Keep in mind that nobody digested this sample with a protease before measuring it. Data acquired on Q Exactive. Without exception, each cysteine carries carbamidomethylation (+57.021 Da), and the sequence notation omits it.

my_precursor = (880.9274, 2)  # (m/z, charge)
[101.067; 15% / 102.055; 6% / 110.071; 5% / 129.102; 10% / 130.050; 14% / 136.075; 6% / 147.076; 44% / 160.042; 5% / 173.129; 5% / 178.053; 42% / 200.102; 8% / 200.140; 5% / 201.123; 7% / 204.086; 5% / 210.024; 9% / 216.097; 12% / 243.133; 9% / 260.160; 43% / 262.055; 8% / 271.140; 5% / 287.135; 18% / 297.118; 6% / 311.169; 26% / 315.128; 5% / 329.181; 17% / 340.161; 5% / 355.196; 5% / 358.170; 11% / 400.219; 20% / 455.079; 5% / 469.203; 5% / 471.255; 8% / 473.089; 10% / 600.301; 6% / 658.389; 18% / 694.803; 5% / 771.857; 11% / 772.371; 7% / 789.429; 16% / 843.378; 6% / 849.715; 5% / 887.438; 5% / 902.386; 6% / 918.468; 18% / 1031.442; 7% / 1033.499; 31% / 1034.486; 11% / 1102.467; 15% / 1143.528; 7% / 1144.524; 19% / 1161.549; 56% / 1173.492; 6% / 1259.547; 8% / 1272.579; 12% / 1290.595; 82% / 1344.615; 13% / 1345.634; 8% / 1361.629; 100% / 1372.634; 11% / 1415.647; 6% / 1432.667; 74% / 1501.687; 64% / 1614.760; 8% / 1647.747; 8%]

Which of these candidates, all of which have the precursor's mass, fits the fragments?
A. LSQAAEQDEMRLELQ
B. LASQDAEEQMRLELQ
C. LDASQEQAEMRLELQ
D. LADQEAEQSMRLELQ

A, i.e. LSQAAEQDEMRLELQ. How many b and y ions match? 21 for A, 11 for B, 11 for C and 9 for D.

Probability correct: 99%
Peaks accounted for: 147.076 [y1] | 260.160 [y2] | 658.389 [y5] | 789.429 [y6] | 918.468 [y7] | 1033.499 [y8] | 1161.549 [y9] | 1290.595 [y10] | 1361.629 [y11] | 1432.667 [y12] | 1647.747 [y14] | 201.123 [b2] | 329.181 [b3] | 400.219 [b4] | 471.255 [b5] | 600.301 [b6] | 843.378 [b8] | 1259.547 [b11] | 1372.634 [b12] | 1501.687 [b13] | 1614.760 [b14] | 130.050 [y1-NH3] | 243.133 [y2-NH3] | 1143.528 [y9-H2O] | 1144.524 [y9-NH3] | 1272.579 [y10-H2O] | 1344.615 [y11-NH3] | 1415.647 [y12-NH3] | 771.857 [y13-H2O^2] | 311.169 [b3-H2O] | 173.129 [a2] | 200.102 [int(QA)] | 216.097 [int(SQ)] | 271.140 [int(QAA)] | 287.135 [int(SQA)] | 358.170 [int(SQAA)] | 102.055 [immonium E]